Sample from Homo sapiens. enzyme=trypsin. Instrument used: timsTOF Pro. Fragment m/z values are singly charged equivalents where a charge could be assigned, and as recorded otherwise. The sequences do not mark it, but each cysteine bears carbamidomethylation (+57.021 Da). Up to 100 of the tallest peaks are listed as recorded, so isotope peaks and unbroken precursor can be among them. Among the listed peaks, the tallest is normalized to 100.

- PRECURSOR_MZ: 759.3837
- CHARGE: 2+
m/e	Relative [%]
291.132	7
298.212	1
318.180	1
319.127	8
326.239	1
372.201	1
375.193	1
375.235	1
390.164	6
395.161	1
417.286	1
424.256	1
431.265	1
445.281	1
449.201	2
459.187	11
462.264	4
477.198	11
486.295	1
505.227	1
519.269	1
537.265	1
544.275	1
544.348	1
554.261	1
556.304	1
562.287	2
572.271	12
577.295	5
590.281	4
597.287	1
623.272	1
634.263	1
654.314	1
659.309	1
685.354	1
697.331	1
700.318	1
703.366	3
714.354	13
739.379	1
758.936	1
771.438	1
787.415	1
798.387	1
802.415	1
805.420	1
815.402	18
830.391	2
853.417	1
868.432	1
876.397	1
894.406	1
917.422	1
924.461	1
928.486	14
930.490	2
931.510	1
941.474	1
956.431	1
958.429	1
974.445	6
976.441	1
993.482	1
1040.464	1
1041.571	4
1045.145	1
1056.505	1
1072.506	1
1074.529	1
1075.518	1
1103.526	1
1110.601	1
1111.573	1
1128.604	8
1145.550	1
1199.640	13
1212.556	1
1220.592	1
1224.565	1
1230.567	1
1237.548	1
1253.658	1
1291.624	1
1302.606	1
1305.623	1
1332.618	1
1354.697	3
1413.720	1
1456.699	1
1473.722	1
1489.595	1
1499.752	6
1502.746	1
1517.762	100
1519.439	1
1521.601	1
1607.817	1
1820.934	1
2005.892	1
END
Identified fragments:
mz,ion
375.24,y3
462.26,y4
577.30,y5
714.35,y6
815.40,y7
928.49,y8
1041.57,y9
1128.60,y10
1199.64,y11
319.13,b2
390.16,b3
477.20,b4
590.28,b5
703.37,b6
941.47,b8
1056.51,b9
572.27,b10++
1230.57,b11
697.33,y6-NH3
1110.60,y10-H2O
1111.57,y10-NH3
459.19,b4-H2O
685.35,b6-H2O
1212.56,b11-H2O
291.13,a2
449.20,a4
562.29,a5
1517.76,prec
Candidate: [Delta:H(2)C(2)]-YEASILTHDSSIR
Chance of being right: 0.60
Alternatives: none
Observed mass: 1516.753 Da